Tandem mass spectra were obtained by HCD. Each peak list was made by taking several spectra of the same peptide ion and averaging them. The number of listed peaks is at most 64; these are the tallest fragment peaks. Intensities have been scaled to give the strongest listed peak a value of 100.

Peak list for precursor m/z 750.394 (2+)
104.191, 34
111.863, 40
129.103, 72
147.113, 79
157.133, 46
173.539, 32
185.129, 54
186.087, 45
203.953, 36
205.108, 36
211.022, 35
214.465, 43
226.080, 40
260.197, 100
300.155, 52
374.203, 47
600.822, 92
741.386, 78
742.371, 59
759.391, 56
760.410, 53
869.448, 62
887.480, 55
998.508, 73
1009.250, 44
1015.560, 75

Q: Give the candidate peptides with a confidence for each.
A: IADGQQKQENQIK
Probability: 99%

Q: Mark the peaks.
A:
260.20	y2
600.82	y10++
147.11	y1
741.39	b7
1015.56	y8
998.51	b9
129.10	y1-H2O
869.45	b8
742.37	y6-NH3
759.39	y6
887.48	y7
185.13	b2
300.16	b3
157.13	a2
186.09	int(GQ)

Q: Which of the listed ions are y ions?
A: y1, y2, y6, y7, y8 and y10.

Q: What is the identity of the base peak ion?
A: m/z 260.197 = y2; the last 2 residues (IK), charge 1+.

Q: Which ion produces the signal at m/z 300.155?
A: At m/z 300.155 the ion is b3, which denotes the first 3 residues (IAD), charge 1+.

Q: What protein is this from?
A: Galactofuranose-binding protein YtfQ (ytfQ, P39325), residues 58 to 70.